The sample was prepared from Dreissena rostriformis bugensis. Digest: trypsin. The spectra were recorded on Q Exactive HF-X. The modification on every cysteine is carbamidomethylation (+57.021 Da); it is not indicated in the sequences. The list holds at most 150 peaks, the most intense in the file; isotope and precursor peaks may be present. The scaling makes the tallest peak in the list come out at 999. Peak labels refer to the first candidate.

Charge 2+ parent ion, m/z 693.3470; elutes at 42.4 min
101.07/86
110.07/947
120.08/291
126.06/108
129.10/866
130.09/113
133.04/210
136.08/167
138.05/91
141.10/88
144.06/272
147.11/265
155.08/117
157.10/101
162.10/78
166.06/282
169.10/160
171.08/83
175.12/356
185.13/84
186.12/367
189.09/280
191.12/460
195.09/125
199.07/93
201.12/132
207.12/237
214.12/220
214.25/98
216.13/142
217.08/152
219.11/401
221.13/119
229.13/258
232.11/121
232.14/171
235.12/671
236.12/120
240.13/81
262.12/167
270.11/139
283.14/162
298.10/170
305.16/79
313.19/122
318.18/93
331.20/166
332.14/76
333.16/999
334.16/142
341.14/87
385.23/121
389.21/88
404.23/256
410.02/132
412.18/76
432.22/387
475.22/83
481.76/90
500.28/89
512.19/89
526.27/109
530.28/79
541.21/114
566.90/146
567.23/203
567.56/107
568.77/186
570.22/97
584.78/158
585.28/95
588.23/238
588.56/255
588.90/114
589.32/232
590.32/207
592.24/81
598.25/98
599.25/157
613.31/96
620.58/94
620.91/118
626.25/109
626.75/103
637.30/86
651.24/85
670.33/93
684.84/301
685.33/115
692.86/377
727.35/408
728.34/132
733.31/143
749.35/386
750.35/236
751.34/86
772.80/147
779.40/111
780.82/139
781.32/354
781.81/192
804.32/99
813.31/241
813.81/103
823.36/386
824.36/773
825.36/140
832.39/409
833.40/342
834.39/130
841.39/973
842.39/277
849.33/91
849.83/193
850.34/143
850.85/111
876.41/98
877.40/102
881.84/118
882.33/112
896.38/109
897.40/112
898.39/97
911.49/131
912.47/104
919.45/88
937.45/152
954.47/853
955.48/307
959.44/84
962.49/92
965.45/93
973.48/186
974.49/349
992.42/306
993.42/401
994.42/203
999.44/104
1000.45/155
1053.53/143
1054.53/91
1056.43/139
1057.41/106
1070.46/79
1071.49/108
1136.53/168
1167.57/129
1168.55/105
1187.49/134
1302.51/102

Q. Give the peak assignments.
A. y1 at 147.11 | y3 at 318.18 | y4 at 389.21 | y5 at 526.27 | y6 at 613.31 | y7 at 670.33 | y8 at 727.35 | y9 at 841.39 | y10 at 954.47 | y11 at 1053.53 | y12 at 1167.57 | b2 at 219.11 | b3 at 333.16 | b4 at 432.22 | y1-H2O at 129.10 | y1-NH3 at 130.09 | y9-NH3 at 824.36 | y10-NH3 at 937.45 | a2 at 191.12 | a3 at 305.16 | a4 at 404.23 | precursor-NH3++ at 684.84 | imm H at 110.07 | imm F at 120.08 | b3 M+1 at 334.16 | y8 M+1 at 728.34 | y9-NH3 M+1 at 825.36 | y9 M+1 at 842.39 | y10 M+1 at 955.48 | y11 M+1 at 1054.53

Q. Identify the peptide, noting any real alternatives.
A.
* AFNVINGGSHAGNK (confidence 0.99)

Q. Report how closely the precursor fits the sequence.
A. The theoretical m/z is 693.3497, which gives an error of -3.8 ppm.

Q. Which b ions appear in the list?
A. b2, b3 and b4.